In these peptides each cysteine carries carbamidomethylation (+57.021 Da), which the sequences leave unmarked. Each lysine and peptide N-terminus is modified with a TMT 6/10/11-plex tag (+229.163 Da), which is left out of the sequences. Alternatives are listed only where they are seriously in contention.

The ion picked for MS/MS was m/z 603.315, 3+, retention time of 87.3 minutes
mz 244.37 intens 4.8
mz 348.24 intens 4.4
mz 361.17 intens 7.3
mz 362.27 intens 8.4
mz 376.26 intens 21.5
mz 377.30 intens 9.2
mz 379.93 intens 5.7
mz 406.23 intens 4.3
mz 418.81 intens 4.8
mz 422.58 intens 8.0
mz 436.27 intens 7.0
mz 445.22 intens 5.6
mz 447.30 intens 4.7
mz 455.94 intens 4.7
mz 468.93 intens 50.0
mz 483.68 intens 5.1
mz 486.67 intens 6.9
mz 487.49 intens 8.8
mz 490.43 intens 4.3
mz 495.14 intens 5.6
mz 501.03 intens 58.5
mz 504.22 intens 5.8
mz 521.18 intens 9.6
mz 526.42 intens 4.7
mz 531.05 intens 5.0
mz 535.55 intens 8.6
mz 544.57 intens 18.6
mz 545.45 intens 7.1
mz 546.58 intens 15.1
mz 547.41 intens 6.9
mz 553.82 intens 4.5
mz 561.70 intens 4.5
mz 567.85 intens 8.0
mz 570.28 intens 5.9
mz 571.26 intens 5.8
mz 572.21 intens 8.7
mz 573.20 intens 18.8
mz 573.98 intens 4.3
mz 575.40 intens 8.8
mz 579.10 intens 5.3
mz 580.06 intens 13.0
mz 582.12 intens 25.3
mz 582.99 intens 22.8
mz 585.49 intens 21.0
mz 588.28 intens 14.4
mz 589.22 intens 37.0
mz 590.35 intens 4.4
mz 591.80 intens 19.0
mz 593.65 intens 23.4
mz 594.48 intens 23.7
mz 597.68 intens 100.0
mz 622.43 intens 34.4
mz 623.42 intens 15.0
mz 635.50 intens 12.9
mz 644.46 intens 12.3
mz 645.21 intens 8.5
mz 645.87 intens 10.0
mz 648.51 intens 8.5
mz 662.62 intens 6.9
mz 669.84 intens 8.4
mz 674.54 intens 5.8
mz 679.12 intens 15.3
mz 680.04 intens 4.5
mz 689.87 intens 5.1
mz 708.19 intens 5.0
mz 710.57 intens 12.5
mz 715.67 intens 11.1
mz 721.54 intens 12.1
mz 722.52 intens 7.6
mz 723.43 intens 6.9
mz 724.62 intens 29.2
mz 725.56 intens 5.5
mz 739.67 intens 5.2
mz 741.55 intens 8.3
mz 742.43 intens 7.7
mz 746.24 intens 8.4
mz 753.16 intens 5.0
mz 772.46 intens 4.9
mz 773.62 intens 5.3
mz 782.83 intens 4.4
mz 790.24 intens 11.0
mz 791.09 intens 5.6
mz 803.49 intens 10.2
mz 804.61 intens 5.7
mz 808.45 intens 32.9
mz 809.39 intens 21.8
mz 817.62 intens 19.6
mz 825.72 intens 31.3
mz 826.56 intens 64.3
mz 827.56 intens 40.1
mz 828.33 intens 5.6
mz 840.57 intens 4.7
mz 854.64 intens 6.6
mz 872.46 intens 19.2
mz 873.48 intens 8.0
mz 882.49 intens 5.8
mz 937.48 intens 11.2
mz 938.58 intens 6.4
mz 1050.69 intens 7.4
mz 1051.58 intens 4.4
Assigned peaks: {"y3": 521.18, "y4": 622.43, "y5": 721.54, "y6": 808.45, "y7": 937.48, "y7++": 468.93, "b6++": 436.27, "b7++": 501.03, "b8++": 544.57, "b10++": 644.46, "b11++": 724.62, "b12++": 817.62, "b10-H2O++": 635.50, "b2 or y12-H2O+++": 487.49, "prec-H2O+++": 597.68, "y4 isotope": 623.42, "y6 isotope": 809.39, "y7 isotope": 938.58}
Top candidate: TRPSSLESVTCWR
Est. probability: 0.99
Runners-up: n/a
Elemental formula: C74[13C]4H127N22[15N]O24S | Share of listed intensity explained: 35% | Bond coverage: 7 of 12 | From protein: Leucine-rich repeat-containing protein 41 (LRRC41, Q15345) | Protein positions: 113-125 | Taxon: Homo sapiens | Precursor neutral mass: 1806.923 Da | Residues the ladder does not order: T1-L6

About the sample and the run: The sample derives from Homo sapiens. The proteins underwent trypsin digestion. Data were collected with CID fragmentation on Orbitrap Fusion Lumos. The fragment scans are low resolution (about ±0.5 m/z).